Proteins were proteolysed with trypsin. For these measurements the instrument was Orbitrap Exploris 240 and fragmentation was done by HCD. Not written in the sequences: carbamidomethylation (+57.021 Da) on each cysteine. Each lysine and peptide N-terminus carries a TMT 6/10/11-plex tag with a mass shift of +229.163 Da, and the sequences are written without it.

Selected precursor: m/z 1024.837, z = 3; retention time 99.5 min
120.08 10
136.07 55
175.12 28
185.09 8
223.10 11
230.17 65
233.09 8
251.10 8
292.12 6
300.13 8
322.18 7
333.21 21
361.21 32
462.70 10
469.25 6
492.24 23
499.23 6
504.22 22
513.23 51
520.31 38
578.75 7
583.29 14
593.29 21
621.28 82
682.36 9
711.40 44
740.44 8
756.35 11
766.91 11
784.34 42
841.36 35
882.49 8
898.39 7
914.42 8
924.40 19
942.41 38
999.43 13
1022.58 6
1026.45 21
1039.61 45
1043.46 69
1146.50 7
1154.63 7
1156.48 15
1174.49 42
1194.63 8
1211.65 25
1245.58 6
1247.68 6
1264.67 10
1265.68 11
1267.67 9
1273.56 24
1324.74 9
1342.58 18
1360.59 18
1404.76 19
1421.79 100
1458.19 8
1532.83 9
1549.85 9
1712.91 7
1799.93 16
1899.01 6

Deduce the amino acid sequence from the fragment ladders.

For the precursor at m/z 1024.837 in charge state 3+, the neutral mass is 3071.489 Da.

The y series is read from the C-terminus and starts from water plus a proton (19.018):
y1 175.12: +156.10 = R
y2 322.18: +147.06 = F
y3 469.25: +147.07 = F
y4 583.29: +114.04 = N
y5 682.36: +99.07 = V
y6 1039.61: +357.25 = K(+229.16)
y7 1154.63: +115.02 = D
y8 1211.65: +57.02 = G
y9 1324.74: +113.09 = L/I
y10 1421.79: +97.05 = P
y11 1549.85: +128.06 = Q
y12 1712.91: +163.06 = Y
y13 1799.93: +87.02 = S
y14 1899.01: +99.08 = V
Beyond the last y ion, up to the whole peptide (MH+): 1173.49 = an unread stretch

b series from the N-terminal end, starting value H+ (1.007):
b1 361.21: +360.20 = M with the terminal +229.16
b2 492.24: +131.03 = M
b3 621.28: +129.04 = E
b4 784.34: +163.06 = Y
b5 841.36: +57.02 = G
b6 942.41: +101.05 = T
b7 1043.46: +101.05 = T
b8 1174.49: +131.03 = M
b9 1273.56: +99.07 = V
b10 1360.59: +87.03 = S

MMEYGTTMVSYQPLGDKVNFFR matches; calculated mass 3071.532 Da. Note that the steps do not separate L from I.

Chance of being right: 0.99
Explained peaks: 120.08 (immonium F) | 136.07 (immonium Y) | 175.12 (y1) | 223.10 (internal SY-28) | 230.17 (intact tag) | 233.09 (internal TM) | 251.10 (internal SY) | 292.12 (internal YQ) | 322.18 (y2) | 333.21 (a1) | 361.21 (b1) | 469.25 (y3) | 492.24 (b2) | 520.31 (y6^2) | 583.29 (y4) | 593.29 (a3) | 621.28 (b3) | 682.36 (y5) | 711.40 (y10^2) | 740.44 (internal PLGDK) | 756.35 (a4) | 766.91 (y11-17^2) | 784.34 (b4) | 841.36 (b5) | 914.42 (a6) | 924.40 (b6-18) | 942.41 (b6) | 1022.58 (y6-17) | 1039.61 (y6) | 1043.46 (b7) | 1146.50 (a8) | 1154.63 (y7) | 1156.48 (b8-18) | 1174.49 (b8) | 1194.63 (y8-17) | 1211.65 (y8) | 1273.56 (b9) | 1324.74 (y9) | 1342.58 (b10-18) | 1360.59 (b10) | 1404.76 (y10-17) | 1421.79 (y10) | 1532.83 (y11-17) | 1549.85 (y11) | 1712.91 (y12) | 1799.93 (y13) | 1899.01 (y14)